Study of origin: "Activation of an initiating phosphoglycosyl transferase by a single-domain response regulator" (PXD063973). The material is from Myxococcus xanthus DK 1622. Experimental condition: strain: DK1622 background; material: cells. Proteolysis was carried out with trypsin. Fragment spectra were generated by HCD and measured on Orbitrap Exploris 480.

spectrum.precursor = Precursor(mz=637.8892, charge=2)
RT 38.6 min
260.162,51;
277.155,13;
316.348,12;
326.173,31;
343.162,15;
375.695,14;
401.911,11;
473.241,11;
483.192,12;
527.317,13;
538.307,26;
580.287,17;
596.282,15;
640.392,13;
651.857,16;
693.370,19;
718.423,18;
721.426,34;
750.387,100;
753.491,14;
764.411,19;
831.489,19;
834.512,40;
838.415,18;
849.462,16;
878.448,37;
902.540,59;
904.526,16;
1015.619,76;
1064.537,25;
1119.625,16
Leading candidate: IYVKDVLALLQ
P(correct): 99%
Next best: none close
Chemical formula: C61H103N13O16 | Calculated monoisotopic mass: 1273.7646 Da | Matched intensity: 30% | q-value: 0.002 | Taxon: Myxococcus xanthus | Specificity: one end was not made by the enzyme
Peak assignments: 260.162 y2 +LQ; 277.155 b2 +IY; 718.423 b6; 831.489 b7 +L; 902.540 b8 +A; 1015.619 b9 +L